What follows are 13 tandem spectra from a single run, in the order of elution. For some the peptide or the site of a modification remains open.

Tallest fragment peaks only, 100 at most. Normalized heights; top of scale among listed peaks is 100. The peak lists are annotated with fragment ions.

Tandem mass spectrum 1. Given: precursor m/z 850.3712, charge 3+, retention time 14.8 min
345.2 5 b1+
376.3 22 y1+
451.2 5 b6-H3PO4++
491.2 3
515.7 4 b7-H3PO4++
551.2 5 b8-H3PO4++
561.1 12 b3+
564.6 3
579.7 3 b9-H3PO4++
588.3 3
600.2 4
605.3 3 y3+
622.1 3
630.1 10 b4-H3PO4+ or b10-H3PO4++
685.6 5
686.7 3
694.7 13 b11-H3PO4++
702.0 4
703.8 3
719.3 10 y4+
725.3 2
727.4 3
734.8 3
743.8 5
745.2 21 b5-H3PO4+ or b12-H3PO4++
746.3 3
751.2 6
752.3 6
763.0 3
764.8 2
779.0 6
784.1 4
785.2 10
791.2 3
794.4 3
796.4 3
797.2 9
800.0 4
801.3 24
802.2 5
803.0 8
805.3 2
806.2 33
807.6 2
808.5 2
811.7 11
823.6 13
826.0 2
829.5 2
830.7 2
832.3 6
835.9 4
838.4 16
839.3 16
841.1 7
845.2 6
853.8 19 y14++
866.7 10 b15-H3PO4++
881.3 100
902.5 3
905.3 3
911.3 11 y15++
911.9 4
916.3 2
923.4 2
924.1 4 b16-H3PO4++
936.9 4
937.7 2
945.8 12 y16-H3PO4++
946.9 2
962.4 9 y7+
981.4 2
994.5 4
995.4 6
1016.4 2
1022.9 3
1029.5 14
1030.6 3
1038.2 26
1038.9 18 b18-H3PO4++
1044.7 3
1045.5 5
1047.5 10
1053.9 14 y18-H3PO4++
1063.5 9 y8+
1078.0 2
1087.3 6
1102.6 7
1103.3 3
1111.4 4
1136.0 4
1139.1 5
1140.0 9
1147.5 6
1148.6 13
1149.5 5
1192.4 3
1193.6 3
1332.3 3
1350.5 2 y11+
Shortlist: {"[+229.1629]-DTDS[+79.9663]DREAGTETGGENNDK[+229.1629]": "high, 95%"}
Modifications: a TMT 6/10/11-plex tag on the N-terminus, phosphorylation on S4 and a TMT 6/10/11-plex tag on K19 | Cleavages seen: 10 of 18 | Precursor neutral mass: 2548.092 Da

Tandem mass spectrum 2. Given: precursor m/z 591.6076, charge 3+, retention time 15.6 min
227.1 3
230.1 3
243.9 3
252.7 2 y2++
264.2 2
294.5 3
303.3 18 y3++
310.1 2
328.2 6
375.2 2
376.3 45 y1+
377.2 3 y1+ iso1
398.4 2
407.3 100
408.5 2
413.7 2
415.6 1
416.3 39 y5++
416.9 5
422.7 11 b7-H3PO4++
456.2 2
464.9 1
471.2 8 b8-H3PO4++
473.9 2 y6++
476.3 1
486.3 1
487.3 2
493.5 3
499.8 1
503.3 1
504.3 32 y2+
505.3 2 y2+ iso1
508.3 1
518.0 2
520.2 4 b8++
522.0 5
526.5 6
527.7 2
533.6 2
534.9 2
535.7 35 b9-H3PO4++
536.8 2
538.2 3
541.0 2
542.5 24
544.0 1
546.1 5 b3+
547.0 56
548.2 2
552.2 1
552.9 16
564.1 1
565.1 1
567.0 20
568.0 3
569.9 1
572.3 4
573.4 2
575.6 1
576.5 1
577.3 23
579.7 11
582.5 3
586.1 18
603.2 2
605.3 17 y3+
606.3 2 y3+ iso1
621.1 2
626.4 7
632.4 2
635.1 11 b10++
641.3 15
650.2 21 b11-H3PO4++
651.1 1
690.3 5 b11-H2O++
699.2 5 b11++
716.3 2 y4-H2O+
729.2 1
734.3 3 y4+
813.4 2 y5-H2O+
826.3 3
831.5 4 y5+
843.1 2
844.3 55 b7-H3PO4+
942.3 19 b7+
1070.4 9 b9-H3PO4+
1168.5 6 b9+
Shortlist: {"[+229.1629]-NSDGGS[+79.9663]DPETQK[+229.1629]": "high, 95%"}
Modifications: a TMT 6/10/11-plex tag on the N-terminus, phosphorylation on S6 and a TMT 6/10/11-plex tag on K12 | Cleavages seen: 7 of 11 | Precursor neutral mass: 1771.801 Da

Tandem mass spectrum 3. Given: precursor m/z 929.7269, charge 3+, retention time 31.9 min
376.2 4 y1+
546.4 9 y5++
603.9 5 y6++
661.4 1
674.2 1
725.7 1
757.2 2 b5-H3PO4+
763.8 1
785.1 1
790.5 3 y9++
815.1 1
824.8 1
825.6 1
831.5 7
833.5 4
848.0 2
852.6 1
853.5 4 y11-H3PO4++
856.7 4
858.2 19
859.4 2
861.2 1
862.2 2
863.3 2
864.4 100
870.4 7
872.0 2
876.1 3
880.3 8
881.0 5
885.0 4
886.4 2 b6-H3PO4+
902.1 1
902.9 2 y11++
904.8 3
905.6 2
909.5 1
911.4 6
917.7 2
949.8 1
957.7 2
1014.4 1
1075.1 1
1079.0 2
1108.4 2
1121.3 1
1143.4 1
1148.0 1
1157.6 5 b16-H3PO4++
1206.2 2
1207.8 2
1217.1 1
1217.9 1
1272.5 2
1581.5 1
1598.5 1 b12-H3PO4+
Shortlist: {"[+229.1629]-EGEET[+79.9663]EGS[+79.9663]EEDDK[+229.1629]ENDK[+229.1629]": "high, 90%"}
Modifications: a TMT 6/10/11-plex tag on the N-terminus, phosphorylation on T5, phosphorylation on S8, a TMT 6/10/11-plex tag on K13 and a TMT 6/10/11-plex tag on K17 | Cleavages seen: 5 of 16 | Precursor neutral mass: 2786.159 Da

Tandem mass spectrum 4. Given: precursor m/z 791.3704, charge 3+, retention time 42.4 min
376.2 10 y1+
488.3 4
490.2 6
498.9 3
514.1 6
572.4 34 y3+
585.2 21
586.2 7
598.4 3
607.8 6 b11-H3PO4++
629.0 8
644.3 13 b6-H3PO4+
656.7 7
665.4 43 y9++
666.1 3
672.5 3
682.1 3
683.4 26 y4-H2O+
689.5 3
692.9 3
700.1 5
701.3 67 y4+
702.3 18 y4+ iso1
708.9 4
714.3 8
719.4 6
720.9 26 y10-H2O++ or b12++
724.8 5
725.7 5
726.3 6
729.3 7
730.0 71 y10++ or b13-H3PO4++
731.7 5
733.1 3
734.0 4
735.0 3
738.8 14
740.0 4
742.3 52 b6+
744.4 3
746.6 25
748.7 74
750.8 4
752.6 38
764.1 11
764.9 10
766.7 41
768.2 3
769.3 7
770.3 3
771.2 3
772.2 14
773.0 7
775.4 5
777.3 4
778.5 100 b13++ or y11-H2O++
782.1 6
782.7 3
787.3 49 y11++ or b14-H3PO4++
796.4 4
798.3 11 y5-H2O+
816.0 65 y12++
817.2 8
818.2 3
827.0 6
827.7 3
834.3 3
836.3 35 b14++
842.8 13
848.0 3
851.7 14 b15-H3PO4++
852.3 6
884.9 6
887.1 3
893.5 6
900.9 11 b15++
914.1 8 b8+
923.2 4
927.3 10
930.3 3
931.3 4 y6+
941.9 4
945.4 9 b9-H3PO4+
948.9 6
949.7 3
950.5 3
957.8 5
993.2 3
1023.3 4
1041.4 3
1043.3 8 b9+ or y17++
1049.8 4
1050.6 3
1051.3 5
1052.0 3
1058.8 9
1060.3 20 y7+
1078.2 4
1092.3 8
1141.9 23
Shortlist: {"[+229.1629]-GSGGS[+79.9663]SGDELREDDEPVK[+229.1629]": "moderate, 65%", "[+229.1629]-GSGGSS[+79.9663]GDELREDDEPVK[+229.1629]": "very low, 25%", "[+229.1629]-GS[+79.9663]GGSSGDELREDDEPVK[+229.1629]": "very low, 5%"}
Precursor neutral mass: 2371.089 Da

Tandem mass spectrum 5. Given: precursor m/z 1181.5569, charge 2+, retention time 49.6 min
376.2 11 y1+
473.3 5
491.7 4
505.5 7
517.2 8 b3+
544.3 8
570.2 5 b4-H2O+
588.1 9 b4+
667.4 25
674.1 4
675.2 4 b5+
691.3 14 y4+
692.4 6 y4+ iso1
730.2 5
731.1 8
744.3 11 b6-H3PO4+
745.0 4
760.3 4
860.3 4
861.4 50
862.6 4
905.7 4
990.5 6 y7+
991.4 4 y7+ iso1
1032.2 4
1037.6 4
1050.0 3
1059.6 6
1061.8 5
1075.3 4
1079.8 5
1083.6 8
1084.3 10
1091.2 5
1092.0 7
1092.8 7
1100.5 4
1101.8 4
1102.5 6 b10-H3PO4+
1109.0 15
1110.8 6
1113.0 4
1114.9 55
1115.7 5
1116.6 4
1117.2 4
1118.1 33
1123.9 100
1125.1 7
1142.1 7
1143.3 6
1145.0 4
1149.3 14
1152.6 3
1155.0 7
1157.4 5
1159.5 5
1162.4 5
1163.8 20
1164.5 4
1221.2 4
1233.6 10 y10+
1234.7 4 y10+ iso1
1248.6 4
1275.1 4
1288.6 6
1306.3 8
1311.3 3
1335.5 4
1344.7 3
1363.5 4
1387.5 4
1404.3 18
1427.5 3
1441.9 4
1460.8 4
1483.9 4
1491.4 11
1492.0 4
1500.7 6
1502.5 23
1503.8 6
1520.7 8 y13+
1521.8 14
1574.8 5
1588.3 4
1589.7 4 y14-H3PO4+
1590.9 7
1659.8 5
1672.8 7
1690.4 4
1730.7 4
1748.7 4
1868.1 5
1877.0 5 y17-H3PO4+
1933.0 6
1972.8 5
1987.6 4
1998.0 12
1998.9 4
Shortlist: {"[+229.1629]-GTEASS[+79.9663]GTEAATGLEGEEK[+229.1629]": "low, 60%", "[+229.1629]-GTEASSGT[+79.9663]EAATGLEGEEK[+229.1629]": "very low, 15%", "[+229.1629]-GTEAS[+79.9663]SGTEAATGLEGEEK[+229.1629]": "very low, 10%"}
Precursor neutral mass: 2361.099 Da

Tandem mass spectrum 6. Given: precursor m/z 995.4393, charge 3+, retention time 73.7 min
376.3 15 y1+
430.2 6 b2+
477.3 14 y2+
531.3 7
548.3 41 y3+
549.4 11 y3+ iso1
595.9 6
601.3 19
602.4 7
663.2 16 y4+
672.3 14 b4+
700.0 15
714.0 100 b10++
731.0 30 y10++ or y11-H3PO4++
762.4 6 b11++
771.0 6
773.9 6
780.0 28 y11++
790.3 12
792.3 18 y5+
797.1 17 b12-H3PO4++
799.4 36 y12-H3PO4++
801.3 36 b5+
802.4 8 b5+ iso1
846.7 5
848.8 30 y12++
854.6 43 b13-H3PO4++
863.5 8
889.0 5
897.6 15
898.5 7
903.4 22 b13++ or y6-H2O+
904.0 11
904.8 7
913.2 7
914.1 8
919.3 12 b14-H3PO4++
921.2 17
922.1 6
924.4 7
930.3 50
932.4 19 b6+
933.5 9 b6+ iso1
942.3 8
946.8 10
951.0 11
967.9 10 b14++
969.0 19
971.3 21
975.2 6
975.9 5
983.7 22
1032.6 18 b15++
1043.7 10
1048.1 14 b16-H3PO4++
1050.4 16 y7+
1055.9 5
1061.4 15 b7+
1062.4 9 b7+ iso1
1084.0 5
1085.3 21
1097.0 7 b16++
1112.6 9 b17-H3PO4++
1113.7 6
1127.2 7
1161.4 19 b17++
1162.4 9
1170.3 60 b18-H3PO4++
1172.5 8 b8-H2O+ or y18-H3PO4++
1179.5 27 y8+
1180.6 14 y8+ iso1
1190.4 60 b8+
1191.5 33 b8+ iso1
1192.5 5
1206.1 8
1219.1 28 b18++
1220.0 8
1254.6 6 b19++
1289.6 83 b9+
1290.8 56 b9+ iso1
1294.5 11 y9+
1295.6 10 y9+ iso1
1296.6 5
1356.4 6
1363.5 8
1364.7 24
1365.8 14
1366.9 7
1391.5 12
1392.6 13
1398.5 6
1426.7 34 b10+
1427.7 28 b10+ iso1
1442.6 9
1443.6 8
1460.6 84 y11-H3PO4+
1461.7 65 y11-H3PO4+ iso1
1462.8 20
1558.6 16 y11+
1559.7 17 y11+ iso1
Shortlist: {"[+229.1629]-AELEEMEEVHPS[+79.9663]DEEEEDATK[+229.1629]": "very high, 99%"}
Modifications: a TMT 6/10/11-plex tag on the N-terminus, phosphorylation on S12 and a TMT 6/10/11-plex tag on K21 | Cleavages seen: 18 of 20 | Precursor neutral mass: 2983.296 Da

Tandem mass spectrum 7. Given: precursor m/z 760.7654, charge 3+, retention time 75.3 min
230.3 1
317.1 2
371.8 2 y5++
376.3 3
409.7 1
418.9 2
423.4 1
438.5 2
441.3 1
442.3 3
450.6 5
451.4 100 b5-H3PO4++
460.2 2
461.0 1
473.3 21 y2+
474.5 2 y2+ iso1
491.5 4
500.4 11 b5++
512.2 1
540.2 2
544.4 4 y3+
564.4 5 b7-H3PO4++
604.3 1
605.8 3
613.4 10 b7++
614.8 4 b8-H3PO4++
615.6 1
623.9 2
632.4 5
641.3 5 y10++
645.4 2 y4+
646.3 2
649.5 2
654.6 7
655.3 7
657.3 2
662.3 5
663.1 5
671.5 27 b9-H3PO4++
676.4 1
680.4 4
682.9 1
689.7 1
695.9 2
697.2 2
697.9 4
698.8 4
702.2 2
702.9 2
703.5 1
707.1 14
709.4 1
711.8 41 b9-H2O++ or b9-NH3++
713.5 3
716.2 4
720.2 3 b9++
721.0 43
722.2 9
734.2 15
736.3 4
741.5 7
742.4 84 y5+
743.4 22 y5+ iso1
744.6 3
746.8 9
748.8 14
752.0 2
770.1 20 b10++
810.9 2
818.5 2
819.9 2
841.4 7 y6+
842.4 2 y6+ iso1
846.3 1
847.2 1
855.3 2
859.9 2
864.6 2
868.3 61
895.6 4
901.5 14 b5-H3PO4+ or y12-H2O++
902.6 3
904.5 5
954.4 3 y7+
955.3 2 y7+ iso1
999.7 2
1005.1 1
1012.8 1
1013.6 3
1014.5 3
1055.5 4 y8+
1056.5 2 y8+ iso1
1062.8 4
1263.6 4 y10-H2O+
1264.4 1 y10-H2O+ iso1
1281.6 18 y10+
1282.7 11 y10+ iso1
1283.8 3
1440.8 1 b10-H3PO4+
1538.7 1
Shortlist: {"[+229.1629]-SSGK[+229.1629]T[+79.9663]PETLVPTAPK[+229.1629]": "very high, 98%"}
Modifications: a TMT 6/10/11-plex tag on the N-terminus, a TMT 6/10/11-plex tag on K4, phosphorylation on T5 and a TMT 6/10/11-plex tag on K15 | Cleavages seen: 8 of 14 | Precursor neutral mass: 2279.274 Da

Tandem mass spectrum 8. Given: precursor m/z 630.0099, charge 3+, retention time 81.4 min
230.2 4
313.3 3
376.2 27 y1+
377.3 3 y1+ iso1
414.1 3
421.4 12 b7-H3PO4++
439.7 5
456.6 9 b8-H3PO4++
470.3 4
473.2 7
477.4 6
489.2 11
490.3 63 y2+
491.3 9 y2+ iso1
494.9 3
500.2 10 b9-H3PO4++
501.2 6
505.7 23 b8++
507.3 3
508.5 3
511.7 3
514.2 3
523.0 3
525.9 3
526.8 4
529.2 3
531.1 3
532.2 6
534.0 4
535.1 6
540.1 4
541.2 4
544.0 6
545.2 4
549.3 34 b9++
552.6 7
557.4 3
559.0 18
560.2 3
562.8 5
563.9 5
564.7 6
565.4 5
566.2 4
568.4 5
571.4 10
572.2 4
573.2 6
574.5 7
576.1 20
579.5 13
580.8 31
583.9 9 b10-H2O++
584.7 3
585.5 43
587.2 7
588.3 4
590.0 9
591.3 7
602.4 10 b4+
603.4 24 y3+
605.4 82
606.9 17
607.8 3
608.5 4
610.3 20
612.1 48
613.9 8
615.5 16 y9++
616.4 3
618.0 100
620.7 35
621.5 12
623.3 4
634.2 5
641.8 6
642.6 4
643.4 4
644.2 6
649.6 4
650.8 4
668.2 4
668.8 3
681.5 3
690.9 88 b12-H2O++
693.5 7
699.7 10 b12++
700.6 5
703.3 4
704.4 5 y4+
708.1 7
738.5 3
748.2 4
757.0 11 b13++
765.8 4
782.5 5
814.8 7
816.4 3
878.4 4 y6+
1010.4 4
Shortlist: {"[+229.1629]-AISTGS[+79.9663]LASSTLNK[+229.1629]": "high, 90%"}
Modifications: a TMT 6/10/11-plex tag on the N-terminus, phosphorylation on S6 and a TMT 6/10/11-plex tag on K14 | Cleavages seen: 8 of 13 | Precursor neutral mass: 1887.008 Da

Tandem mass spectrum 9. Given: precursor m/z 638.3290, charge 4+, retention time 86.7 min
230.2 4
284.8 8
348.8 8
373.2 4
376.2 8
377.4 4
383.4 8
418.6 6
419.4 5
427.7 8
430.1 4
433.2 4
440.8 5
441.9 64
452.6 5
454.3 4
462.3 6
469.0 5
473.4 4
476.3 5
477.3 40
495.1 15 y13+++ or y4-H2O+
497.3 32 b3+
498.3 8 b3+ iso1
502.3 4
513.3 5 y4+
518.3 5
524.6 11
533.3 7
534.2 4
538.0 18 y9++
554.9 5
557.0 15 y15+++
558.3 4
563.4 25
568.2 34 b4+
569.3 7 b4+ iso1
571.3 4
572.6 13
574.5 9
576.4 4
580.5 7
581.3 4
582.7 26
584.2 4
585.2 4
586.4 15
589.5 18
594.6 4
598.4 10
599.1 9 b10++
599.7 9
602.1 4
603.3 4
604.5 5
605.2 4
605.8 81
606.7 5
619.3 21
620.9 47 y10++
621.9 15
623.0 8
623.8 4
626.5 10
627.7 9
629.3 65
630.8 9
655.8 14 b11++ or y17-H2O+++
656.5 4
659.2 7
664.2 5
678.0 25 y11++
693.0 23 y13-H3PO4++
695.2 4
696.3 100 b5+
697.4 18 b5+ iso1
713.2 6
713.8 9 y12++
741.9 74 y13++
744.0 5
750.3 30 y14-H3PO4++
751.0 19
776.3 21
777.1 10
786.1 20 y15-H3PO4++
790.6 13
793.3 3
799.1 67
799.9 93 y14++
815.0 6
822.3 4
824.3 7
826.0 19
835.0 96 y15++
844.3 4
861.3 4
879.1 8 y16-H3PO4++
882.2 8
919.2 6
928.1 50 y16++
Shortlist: {"[+229.1629]-GPIAQWADGAIS[+79.9663]PNGHRPQLR": "very high, 99%"}
Modifications: a TMT 6/10/11-plex tag on the N-terminus and phosphorylation on S12 | Cleavages seen: 11 of 20 | Precursor neutral mass: 2549.287 Da

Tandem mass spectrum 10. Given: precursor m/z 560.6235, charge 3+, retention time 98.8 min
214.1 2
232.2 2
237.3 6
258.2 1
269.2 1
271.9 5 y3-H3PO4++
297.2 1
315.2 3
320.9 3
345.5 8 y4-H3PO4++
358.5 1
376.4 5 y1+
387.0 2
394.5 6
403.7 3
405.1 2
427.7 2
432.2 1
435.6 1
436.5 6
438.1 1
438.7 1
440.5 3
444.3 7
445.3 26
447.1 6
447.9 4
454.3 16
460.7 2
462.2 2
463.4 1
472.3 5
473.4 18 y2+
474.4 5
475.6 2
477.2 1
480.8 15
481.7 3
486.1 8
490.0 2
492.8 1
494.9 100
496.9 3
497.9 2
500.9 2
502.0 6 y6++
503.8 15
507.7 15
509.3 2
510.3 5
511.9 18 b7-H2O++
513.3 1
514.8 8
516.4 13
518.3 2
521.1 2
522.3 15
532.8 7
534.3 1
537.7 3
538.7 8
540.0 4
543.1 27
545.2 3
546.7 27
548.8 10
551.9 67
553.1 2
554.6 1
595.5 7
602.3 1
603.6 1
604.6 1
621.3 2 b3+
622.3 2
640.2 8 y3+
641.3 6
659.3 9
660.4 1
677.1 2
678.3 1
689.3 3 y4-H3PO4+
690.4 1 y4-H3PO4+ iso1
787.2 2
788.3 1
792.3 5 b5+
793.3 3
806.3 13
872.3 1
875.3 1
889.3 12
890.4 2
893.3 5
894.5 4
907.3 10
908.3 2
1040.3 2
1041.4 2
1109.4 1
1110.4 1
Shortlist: {"[+229.1629]-PFFGNTFS[+79.9663]PK[+229.1629]": "high, 90%"}
Modifications: a TMT 6/10/11-plex tag on the N-terminus, phosphorylation on S8 and a TMT 6/10/11-plex tag on K10 | Cleavages seen: 6 of 9 | Precursor neutral mass: 1678.849 Da

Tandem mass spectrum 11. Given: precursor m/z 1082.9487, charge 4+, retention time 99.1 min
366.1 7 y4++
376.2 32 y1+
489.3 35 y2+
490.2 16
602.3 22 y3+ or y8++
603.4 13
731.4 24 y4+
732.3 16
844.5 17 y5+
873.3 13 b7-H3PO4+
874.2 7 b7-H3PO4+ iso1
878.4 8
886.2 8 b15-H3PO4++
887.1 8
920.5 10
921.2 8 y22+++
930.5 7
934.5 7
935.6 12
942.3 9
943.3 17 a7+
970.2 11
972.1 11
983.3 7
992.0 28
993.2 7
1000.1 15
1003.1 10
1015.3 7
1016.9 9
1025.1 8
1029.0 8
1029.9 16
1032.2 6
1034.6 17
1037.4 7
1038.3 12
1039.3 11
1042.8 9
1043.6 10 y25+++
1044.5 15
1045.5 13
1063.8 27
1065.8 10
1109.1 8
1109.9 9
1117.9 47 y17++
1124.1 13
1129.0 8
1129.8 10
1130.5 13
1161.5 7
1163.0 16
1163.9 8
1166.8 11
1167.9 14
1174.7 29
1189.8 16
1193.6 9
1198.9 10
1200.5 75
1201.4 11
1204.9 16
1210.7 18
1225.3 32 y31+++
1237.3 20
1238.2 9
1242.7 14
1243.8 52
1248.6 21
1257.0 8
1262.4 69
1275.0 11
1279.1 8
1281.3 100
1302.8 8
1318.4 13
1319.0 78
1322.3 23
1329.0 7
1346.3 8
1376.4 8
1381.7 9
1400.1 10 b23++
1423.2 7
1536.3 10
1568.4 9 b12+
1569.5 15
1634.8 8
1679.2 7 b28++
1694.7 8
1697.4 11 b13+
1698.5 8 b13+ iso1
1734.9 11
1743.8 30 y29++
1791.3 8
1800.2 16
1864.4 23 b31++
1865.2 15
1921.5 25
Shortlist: {"[+229.1629]-MES[+79.9663]EGGADDS[+79.9663]AEEGDLLDDDDNEDRGDDQLELIK[+229.1629]": "high, 90%"}
Modifications: a TMT 6/10/11-plex tag on the N-terminus, phosphorylation on S3, phosphorylation on S10 and a TMT 6/10/11-plex tag on K34 | Cleavages seen: 13 of 33 | Precursor neutral mass: 4327.766 Da

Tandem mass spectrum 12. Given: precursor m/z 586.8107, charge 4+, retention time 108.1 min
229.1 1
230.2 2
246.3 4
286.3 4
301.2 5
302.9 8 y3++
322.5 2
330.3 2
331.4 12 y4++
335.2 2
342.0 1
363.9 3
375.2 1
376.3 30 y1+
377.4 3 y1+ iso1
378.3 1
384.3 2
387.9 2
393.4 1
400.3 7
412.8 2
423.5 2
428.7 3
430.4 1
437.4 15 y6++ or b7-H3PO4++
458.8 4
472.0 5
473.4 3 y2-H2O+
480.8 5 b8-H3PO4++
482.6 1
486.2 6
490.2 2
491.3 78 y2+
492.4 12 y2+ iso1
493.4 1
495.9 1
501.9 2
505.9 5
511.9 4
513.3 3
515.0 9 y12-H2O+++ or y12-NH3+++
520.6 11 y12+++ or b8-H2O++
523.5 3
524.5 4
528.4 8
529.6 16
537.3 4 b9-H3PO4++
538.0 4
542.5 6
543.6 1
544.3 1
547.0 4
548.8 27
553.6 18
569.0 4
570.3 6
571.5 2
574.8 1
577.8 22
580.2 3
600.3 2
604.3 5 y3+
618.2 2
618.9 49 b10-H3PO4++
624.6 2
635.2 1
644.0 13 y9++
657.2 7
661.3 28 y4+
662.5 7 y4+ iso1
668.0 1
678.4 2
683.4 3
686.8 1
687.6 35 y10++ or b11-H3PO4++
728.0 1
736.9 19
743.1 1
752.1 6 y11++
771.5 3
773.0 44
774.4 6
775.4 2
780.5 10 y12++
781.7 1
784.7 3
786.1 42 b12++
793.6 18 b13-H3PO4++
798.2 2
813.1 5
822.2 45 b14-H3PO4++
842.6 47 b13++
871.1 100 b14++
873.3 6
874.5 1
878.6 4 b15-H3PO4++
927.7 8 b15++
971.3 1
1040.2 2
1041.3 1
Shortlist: {"[+229.1629]-SLS[+79.9663]TSGESLYHVLGLDK[+229.1629]": "very low, 35%", "[+229.1629]-SLSTS[+79.9663]GESLYHVLGLDK[+229.1629]": "very low, 30%", "[+229.1629]-SLSTSGES[+79.9663]LYHVLGLDK[+229.1629]": "very low, 20%", "[+229.1629]-SLST[+79.9663]SGESLYHVLGLDK[+229.1629]": "very low, 5%"}
Precursor neutral mass: 2343.214 Da

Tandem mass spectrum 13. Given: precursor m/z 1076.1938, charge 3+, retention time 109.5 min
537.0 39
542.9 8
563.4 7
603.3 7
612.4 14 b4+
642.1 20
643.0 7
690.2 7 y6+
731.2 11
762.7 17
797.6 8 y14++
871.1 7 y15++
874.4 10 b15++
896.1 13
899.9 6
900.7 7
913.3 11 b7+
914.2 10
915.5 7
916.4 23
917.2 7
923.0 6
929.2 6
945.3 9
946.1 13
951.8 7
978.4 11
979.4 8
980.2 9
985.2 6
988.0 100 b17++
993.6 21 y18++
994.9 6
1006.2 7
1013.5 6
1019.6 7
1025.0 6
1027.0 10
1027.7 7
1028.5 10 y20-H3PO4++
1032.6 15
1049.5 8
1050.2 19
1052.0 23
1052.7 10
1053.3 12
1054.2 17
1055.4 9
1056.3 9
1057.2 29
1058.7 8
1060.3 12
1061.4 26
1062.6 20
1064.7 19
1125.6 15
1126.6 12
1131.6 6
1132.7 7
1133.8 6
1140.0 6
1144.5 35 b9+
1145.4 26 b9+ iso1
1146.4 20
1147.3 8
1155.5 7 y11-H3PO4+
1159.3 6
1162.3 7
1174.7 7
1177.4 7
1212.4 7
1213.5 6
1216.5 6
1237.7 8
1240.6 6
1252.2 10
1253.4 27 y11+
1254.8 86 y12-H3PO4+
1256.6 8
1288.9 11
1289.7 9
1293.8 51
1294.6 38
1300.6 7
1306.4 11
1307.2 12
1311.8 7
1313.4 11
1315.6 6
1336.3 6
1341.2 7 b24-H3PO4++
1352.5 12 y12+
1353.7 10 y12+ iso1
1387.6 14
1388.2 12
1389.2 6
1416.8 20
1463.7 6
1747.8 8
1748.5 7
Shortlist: {"[+229.1629]-LPTAPFGC[+57.0215]APGTSFLQVTPPTS[+79.9663]QNTTAR": "low, 45%", "[+229.1629]-LPTAPFGC[+57.0215]APGTSFLQVT[+79.9663]PPTSQNTTAR": "very low, 20%", "[+229.1629]-LPTAPFGC[+57.0215]APGTSFLQVTPPT[+79.9663]SQNTTAR": "very low, 15%", "[+229.1629]-LPTAPFGC[+57.0215]APGTSFLQVTPPTSQNTT[+79.9663]AR": "very low, 10%"}
Precursor neutral mass: 3225.560 Da

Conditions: Source species: Homo sapiens. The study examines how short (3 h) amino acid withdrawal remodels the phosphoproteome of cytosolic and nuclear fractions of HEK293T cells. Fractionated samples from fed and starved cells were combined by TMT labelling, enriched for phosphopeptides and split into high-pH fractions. Nuclear/cytosolic fractionation; LysC/trypsin digestion, TMT labelling and pooling, Fe-NTA phosphopeptide enrichment, high-pH reversed-phase fractionation (6 fractions); nanoLC on Accucore150 C18, Orbitrap Fusion Lumos, SPS-MS3 TMT. Sample conditions: strain: HEK293T; material: cells; extract: phosphopeptide enrichment (Fe-NTA); fraction: 1. The protease here was trypsin. The instrument in this experiment was Orbitrap Fusion Lumos; ions were fragmented by CID. Expect fragment mass errors of up to 0.5 m/z.